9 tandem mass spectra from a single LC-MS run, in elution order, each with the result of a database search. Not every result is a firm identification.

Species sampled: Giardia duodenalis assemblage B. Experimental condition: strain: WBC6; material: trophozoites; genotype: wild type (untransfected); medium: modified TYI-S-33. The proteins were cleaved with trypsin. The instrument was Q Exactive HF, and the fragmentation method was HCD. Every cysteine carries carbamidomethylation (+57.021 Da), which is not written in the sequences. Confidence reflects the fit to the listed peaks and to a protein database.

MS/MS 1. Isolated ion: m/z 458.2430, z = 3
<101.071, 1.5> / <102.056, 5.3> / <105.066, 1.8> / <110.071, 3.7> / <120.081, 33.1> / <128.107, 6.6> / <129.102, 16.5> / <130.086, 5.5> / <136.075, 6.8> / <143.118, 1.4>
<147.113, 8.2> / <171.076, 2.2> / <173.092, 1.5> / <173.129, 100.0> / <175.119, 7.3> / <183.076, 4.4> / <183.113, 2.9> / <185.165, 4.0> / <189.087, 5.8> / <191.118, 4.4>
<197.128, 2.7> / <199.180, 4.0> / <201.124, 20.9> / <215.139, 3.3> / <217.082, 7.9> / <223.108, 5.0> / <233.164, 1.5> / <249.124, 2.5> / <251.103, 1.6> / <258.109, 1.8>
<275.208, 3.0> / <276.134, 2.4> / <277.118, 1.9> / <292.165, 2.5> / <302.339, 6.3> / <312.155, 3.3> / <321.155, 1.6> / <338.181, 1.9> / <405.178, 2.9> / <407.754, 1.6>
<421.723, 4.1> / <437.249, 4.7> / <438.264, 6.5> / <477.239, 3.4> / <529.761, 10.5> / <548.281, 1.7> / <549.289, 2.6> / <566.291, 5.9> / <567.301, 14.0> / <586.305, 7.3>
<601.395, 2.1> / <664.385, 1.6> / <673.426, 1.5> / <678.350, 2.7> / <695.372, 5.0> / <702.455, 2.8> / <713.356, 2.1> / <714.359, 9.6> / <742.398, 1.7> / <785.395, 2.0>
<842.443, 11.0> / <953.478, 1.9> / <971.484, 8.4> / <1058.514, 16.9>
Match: SIISEFQEYKK picked at isotope +1
Confidence: secure, 99%
Bond coverage: 7 of 10; Stretches of unproven order: S1-I2, Q7-Y9
Marked peaks:
147.113: y1 +K
275.208: y2 +K
695.372: y5 +QEY
842.443: y6 +F
421.723: y6^2+
971.484: y7 +E
1058.514: y8 +S
529.761: y8^2+
586.305: y9^2+ +I
201.124: b2 +SI
129.102: y1-H2O
130.086: y1-NH3
678.350: y5-NH3
953.478: y7-H2O
477.239: y7-H2O^2+
183.113: b2-H2O
173.129: a2
189.087: int(SE-CO)
217.082: int(SE)
249.124: int(EF-CO)
258.109: int(QE)
276.134: int(FQ)
277.118: int(EF)
292.165: int(YK)
405.178: int(EFQ)
101.071: Q immonium
102.056: E immonium
120.081: F immonium
136.075: Y immonium

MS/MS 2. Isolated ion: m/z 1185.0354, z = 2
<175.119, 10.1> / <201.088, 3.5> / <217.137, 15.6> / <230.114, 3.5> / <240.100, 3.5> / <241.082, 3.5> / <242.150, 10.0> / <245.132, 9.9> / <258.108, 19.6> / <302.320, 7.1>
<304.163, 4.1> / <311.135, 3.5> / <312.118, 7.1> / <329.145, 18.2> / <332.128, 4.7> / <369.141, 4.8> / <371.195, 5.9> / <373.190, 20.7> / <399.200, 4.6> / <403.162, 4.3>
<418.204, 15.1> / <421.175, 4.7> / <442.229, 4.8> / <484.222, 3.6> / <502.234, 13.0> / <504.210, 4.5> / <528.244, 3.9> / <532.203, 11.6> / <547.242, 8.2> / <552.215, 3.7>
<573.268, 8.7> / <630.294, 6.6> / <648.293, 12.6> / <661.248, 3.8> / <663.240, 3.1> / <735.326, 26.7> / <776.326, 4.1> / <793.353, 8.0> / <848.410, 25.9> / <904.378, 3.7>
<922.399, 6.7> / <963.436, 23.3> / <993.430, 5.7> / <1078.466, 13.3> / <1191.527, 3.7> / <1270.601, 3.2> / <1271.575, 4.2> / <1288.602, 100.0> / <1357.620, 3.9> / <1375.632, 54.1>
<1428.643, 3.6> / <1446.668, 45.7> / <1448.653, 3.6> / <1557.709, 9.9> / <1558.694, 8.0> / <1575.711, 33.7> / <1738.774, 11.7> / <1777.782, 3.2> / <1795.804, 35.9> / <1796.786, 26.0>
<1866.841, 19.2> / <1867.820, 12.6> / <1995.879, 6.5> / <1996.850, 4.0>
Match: MLQEAGYEASPLDDLSTENER picked at isotope +1
Confidence: secure, 99%
Bond coverage: 18 of 20; Stretches of unproven order: M1-L2, P11-L12
Marked peaks:
175.119: y1 +R
304.163: y2 +E
418.204: y3 +N
547.242: y4 +E
648.293: y5 +T
735.326: y6 +S
848.410: y7 +L
963.436: y8 +D
1078.466: y9 +D
1288.602: y11 +PL
1375.632: y12 +S
1446.668: y13 +A
1575.711: y14 +E
1738.774: y15 +Y
1795.804: y16 +G
1866.841: y17 +A
1995.879: y18 +E
245.132: b2 +ML
373.190: b3 +Q
502.234: b4 +E
573.268: b5 +A
630.294: b6 +G
793.353: b7 +Y
922.399: b8 +E
993.430: b9 +A
1270.601: y11-H2O
1271.575: y11-NH3
1357.620: y12-H2O
1557.709: y14-H2O
1558.694: y14-NH3
1777.782: y16-H2O
484.222: b4-H2O
776.326: b7-NH3
904.378: b8-H2O
217.137: a2
201.088: int(EA)
230.114: int(QE-CO)
240.100: int(QE-H2O)
242.150: int(LQ)
258.108: int(QE)
311.135: int(QEA-H2O)
329.145: int(QEA)
371.195: int(LQE)
421.175: int(EAGY)
442.229: int(LQEA)

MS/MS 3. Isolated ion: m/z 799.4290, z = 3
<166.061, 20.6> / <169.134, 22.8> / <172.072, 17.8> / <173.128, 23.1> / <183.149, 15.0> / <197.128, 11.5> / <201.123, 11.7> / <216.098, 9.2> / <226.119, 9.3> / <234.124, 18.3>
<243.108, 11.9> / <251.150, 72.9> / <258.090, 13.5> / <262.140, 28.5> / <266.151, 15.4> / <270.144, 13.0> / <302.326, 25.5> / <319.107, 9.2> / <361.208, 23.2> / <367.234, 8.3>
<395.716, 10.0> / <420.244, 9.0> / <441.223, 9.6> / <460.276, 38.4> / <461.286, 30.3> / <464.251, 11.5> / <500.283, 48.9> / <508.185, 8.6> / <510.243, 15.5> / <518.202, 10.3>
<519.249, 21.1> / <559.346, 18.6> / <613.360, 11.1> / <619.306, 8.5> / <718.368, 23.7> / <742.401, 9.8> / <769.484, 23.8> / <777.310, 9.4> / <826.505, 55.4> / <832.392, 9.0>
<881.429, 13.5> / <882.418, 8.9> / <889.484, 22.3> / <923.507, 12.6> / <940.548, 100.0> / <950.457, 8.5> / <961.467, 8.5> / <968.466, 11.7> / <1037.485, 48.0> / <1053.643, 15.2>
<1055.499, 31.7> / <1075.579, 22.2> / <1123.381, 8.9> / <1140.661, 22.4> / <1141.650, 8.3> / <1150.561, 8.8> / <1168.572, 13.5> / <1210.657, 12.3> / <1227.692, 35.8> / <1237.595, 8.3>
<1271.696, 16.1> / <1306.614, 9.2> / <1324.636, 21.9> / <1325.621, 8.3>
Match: IHPLPCYSSISSINGPIVVVDK picked at isotope +1
Confidence: secure, 99%
Bond coverage: 16 of 21; Organism: Giardia duodenalis; Stretches of unproven order: I1-H2, P3-L4, P5-C6, P16-I17, D21-K22
Marked peaks:
262.140: y2 +DK
361.208: y3 +V
460.276: y4 +V
559.346: y5 +V
769.484: y7 +PI
826.505: y8 +G
940.548: y9 +N
1053.643: y10 +I
1140.661: y11 +S
1227.692: y12 +S
251.150: b2 +IH
461.286: b4 +PL
718.368: b6 +PC
881.429: b7 +Y
441.223: b7^2+
968.466: b8 +S
1055.499: b9 +S
1168.572: b10 +I
923.507: y9-NH3
1210.657: y12-NH3
950.457: b8-H2O
1037.485: b9-H2O
519.249: b9-H2O^2+
1150.561: b10-H2O
1237.595: b11-H2O
619.306: b11-H2O^2+
1324.636: b12-H2O
172.072: int(NG)
173.128: int(SI-CO)
201.123: int(SI)
258.090: int(PC)
367.234: int(GPIV)
508.185: int(PCYS)

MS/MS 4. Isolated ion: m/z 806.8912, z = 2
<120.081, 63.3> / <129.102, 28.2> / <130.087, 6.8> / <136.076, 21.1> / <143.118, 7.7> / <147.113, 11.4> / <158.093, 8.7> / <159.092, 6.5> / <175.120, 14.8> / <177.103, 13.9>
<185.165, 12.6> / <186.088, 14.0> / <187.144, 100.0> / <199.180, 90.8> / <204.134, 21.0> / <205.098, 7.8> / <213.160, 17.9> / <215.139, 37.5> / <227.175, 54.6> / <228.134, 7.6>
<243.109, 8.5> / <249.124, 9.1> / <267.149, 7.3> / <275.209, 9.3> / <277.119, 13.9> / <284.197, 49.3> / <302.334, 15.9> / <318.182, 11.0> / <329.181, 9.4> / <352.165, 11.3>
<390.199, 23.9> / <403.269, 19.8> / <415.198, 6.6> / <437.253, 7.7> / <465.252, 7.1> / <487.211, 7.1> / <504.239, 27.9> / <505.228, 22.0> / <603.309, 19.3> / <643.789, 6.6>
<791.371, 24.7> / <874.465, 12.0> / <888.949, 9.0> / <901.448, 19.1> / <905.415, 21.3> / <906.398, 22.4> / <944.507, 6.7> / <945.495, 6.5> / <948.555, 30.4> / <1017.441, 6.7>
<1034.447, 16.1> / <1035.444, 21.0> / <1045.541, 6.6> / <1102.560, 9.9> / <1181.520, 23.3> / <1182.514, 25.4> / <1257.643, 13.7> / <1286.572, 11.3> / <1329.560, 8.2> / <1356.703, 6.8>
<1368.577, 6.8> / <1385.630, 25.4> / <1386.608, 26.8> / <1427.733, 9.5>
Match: ILGFFEN(deam)GMVNGEGK
Confidence: probable, 95%
Bond coverage: 11 of 14; Stretches of unproven order: G8-M9, G12-E13
Marked peaks:
147.113: y1 +K
204.134: y2 +G
390.199: y4 +GE
504.239: y5 +N
603.309: y6 +V
791.371: y8 +GM
906.398: y9 +N(deam)
1035.444: y10 +E
1182.514: y11 +F
1386.608: y13 +GF
227.175: b2 +IL
284.197: b3 +G
129.102: y1-H2O
130.087: y1-NH3
487.211: y5-NH3
1368.577: y13-H2O
199.180: a2
177.103: int(GF-CO)
205.098: int(GF)
249.124: int(FE-CO)
277.119: int(FE)
318.182: int(LGF)
352.165: int(GFF)
465.252: int(LGFF)
120.081: F immonium

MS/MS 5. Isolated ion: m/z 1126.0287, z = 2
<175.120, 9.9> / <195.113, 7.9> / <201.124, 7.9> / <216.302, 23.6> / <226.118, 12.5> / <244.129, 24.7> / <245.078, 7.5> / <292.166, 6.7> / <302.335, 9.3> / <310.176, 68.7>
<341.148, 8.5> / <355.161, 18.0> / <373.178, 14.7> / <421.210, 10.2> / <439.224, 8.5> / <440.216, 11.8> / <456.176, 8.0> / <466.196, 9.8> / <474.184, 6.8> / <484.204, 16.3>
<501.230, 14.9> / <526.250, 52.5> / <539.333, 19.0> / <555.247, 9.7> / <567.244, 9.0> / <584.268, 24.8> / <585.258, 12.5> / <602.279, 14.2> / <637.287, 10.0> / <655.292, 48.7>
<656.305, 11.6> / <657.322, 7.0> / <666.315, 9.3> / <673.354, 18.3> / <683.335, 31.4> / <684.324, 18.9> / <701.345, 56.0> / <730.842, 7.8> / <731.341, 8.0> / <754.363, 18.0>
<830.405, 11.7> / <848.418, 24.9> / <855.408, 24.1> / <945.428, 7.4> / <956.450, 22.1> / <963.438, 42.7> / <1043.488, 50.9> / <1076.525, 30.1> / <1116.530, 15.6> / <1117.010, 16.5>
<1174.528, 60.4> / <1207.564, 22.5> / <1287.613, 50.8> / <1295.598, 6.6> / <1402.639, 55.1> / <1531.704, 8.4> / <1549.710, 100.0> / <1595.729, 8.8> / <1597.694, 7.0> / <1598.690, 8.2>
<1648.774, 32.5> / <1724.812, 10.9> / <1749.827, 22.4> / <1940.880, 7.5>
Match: KDEQTVFDIMSTTVESEYK picked at isotope +1
Confidence: secure, 99%
Bond coverage: 14 of 18; Stretches of unproven order: K1-D2, E3-Q4, S16-E17, Y18-K19
Marked peaks:
310.176: y2 +YK
526.250: y4 +SE
655.292: y5 +E
754.363: y6 +V
855.408: y7 +T
956.450: y8 +T
1043.488: y9 +S
1174.528: y10 +M
1287.613: y11 +I
1402.639: y12 +D
1549.710: y13 +F
1648.774: y14 +V
1749.827: y15 +T
244.129: b2 +KD
501.230: b4 +EQ
602.279: b5 +T
701.345: b6 +V
848.418: b7 +F
963.438: b8 +D
1076.525: b9 +I
1207.564: b10 +M
1724.812: b15
1940.880: b17 +SE
292.166: y2-H2O
421.210: y3-H2O
637.287: y5-H2O
1531.704: y13-H2O
226.118: b2-H2O
355.161: b3-H2O
484.204: b4-NH3
584.268: b5-H2O
683.335: b6-H2O
684.324: b6-NH3
830.405: b7-H2O
945.428: b8-H2O
673.354: a6
1116.530: p-H2O^2+
1117.010: p-NH3^2+
201.124: int(TV)
245.078: int(DE)
474.184: int(DEQT)

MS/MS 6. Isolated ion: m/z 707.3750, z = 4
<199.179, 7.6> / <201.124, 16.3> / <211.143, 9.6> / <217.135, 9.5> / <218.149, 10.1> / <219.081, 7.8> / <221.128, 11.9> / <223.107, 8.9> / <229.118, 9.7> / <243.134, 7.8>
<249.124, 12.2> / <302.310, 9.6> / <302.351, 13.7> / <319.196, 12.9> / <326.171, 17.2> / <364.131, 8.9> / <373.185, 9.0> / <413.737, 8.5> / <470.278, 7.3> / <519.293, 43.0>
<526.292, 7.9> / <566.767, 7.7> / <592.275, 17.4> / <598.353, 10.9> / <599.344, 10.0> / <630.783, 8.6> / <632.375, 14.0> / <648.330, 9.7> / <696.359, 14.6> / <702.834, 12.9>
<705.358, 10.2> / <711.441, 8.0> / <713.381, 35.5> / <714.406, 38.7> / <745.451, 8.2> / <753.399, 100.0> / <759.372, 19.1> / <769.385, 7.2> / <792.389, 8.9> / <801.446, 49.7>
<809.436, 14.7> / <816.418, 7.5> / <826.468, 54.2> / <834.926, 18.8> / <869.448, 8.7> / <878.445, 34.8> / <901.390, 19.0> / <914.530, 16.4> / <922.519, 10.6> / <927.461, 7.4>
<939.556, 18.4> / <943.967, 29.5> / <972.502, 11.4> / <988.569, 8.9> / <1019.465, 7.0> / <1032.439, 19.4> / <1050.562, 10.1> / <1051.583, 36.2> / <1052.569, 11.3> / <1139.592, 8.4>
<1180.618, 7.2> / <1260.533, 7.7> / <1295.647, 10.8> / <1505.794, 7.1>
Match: DLKIENLLMSYPLDEHISPGQLTAK picked at isotope +1
Confidence: secure, 99%
Bond coverage: 16 of 24; Stretches of unproven order: D1-L2, K3-E5, P12-L13, P19-L22, A24-K25
Marked peaks:
218.149: y2 +AK
319.196: y3 +T
714.406: y7
801.446: y8 +S
914.530: y9 +I
1051.583: y10 +H
526.292: y10^2+
1180.618: y11 +E
1295.647: y12 +D
648.330: y12^2+
1505.794: y14 +PL
753.399: y14^2+
834.926: y15^2+ +Y
878.445: y16^2+ +S
943.967: y17^2+ +M
229.118: b2 +DL
599.344: b5 +KIE
713.381: b6 +N
826.468: b7 +L
413.737: b7^2+
939.556: b8 +L
470.278: b8^2+
869.448: y16-H2O^2+
696.359: b6-NH3
809.436: b7-NH3
922.519: b8-NH3
1052.569: b9-H2O
201.124: a2
211.143: int(PL)
219.081: int(MS)
243.134: int(IE)
326.171: int(PLD)
592.275: int(PLDEH)
705.358: int(PLDEHI)

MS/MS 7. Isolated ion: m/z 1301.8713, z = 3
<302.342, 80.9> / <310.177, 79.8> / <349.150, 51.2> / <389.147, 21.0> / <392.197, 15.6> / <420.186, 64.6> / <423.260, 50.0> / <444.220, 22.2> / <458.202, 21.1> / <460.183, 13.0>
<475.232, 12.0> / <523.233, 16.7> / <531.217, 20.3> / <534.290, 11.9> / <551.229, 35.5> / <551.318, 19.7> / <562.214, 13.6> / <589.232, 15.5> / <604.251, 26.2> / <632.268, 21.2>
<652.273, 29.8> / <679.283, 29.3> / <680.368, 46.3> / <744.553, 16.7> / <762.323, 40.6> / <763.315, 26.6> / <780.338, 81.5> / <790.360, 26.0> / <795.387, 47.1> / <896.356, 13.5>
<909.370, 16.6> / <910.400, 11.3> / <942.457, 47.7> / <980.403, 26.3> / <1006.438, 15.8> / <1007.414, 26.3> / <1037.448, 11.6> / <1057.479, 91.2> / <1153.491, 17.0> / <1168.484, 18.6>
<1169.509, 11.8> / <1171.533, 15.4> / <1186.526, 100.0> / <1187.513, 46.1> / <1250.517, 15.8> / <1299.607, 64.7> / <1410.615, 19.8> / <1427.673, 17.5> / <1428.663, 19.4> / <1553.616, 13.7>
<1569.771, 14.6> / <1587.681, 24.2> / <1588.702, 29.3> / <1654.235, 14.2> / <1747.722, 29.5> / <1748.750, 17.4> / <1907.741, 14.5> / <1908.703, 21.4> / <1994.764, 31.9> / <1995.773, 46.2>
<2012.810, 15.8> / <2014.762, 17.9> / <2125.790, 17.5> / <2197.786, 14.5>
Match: GYQAMQTPFFMEQEAM(ox)SCCCQLEDFDEQLYK picked at isotope +3
Confidence: uncertain, 60%
Next best: GYQAMQTPFFM(ox)EQEAMSCCCQLEDFDEQLYK picked at isotope +3 [uncertain, 40%]
Localization is not certain.
Organism: Giardia duodenalis
Marked peaks (top candidate):
310.177: y2 +YK
423.260: y3 +L
551.318: y4 +Q
680.368: y5 +E
795.387: y6 +D
942.457: y7 +F
1057.479: y8 +D
1186.526: y9 +E
1299.607: y10 +L
1427.673: y11 +Q
1587.681: y12 +C
1747.722: y13 +C
1907.741: y14 +C
1994.764: y15 +S
349.150: b3 +GYQ
420.186: b4 +A
551.229: b5 +M
679.283: b6 +Q
780.338: b7 +T
1171.533: b10 +PFF
534.290: y4-NH3
1169.509: y9-NH3
1410.615: y11-NH3
762.323: b7-H2O
763.315: b7-NH3
1006.438: b9-H2O
1007.414: b9-NH3
1153.491: b10-H2O
523.233: a5
389.147: int(MEQ)
392.197: int(PFF)
562.214: int(CCQL)
1995.773: y15 isotope

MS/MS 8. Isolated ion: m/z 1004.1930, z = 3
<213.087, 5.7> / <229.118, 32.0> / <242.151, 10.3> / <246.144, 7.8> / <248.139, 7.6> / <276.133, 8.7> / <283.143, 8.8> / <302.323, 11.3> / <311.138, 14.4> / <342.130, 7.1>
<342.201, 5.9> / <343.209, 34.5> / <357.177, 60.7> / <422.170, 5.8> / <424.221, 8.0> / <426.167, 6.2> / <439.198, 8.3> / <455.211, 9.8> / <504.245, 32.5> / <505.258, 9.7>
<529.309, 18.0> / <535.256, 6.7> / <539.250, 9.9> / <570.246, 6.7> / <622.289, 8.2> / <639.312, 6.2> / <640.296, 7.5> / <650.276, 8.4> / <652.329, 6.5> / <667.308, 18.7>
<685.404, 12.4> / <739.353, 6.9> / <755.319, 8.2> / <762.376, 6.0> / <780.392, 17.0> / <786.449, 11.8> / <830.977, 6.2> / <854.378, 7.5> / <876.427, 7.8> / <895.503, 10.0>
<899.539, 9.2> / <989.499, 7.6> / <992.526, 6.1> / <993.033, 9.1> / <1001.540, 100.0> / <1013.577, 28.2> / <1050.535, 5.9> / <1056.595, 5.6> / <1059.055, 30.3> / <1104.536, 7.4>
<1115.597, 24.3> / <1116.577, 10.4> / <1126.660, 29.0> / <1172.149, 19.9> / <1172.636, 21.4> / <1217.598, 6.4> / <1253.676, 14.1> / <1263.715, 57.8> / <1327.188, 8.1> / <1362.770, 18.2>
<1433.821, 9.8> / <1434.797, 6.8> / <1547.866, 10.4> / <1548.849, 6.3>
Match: DLQFYLLDPDELNAVHLNLTGVSVPAR picked at isotope +1
Confidence: secure, 99%
Bond coverage: 19 of 26; Stretches of unproven order: D1-L2, P9-D10, A14-V15, G21-V22, S23-V24, P25-R27
Marked peaks:
343.209: y3 +PAR
529.309: y5 +SV
685.404: y7 +GV
786.449: y8 +T
899.539: y9 +L
1013.577: y10 +N
1126.660: y11 +L
1263.715: y12 +H
1433.821: y14 +AV
1547.866: y15 +N
830.977: y16^2+ +L
895.503: y17^2+ +E
1001.540: y19^2+ +PD
1059.055: y20^2+ +D
1115.597: y21^2+ +L
1172.149: y22^2+ +L
1253.676: y23^2+ +Y
229.118: b2 +DL
357.177: b3 +Q
504.245: b4 +F
667.308: b5 +Y
780.392: b6 +L
992.526: y19-H2O^2+
993.033: y19-NH3^2+
1050.535: y20-NH3^2+
650.276: b5-NH3
762.376: b6-H2O
639.312: a5
213.087: int(DP)
242.151: int(LQ)
248.139: int(QF-CO)
276.133: int(QF)
283.143: int(FY-CO)
311.138: int(FY)
342.130: int(PDE)
342.201: int(LLD)
424.221: int(FYL)
439.198: int(QFY)
455.211: int(PDEL)
640.296: int(PDELNA)

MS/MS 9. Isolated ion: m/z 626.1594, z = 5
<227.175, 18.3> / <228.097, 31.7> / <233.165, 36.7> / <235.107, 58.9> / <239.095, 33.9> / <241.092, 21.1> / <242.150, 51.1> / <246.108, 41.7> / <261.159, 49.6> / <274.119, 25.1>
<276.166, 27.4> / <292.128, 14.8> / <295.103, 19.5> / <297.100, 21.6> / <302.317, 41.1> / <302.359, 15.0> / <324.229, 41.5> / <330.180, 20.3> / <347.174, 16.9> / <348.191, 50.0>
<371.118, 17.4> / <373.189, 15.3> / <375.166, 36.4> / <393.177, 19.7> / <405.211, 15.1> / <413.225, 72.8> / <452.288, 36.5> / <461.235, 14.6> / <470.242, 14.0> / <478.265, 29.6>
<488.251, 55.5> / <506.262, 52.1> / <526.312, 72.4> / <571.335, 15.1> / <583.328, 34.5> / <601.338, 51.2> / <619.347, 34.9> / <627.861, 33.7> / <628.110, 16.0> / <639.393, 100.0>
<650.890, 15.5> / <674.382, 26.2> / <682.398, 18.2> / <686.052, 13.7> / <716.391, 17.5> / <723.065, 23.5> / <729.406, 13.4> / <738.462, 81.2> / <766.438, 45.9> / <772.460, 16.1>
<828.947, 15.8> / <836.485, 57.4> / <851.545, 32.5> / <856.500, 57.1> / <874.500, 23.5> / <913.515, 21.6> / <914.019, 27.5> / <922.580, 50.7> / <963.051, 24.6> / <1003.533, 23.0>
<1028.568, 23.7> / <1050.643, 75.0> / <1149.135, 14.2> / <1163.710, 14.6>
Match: TGSFLIPILQMVNPAKDHIQALVLLHTR picked at isotope +1
Confidence: secure, 98%
Bond coverage: 20 of 27; Organism: Giardia duodenalis; Stretches of unproven order: T1-S3, L9-Q10, V12-N13, P14-A15, K16-D17, T27-R28
Marked peaks:
276.166: y2 +TR
413.225: y3 +H
526.312: y4 +L
639.393: y5 +L
738.462: y6 +V
851.545: y7 +L
922.580: y8 +A
1050.643: y9 +Q
1163.710: y10 +I
650.890: y11^2+ +H
772.460: y13^2+ +KD
856.500: y15^2+ +PA
571.335: y15^3+
963.051: y17^2+ +VN
1028.568: y18^2+ +M
686.052: y18^3+
1149.135: y20^2+ +LQ
766.438: y20^3+
836.485: y22^3+ +PI
246.108: b3 +TGS
393.177: b4 +F
506.262: b5 +L
619.347: b6 +I
716.391: b7 +P
228.097: b3-H2O
375.166: b4-H2O
488.251: b5-H2O
601.338: b6-H2O
478.265: a5
227.175: int(LI)
233.165: int(FL-CO)
235.107: int(SF)
242.150: int(LQ)
261.159: int(FL)
274.119: int(GSF-H2O)
292.128: int(GSF)
324.229: int(LIP)
330.180: int(SFL-H2O)
348.191: int(SFL)
373.189: int(LQM)
405.211: int(GSFL)
452.288: int(PILQ)
583.328: int(PILQM)
682.398: int(PILQMV)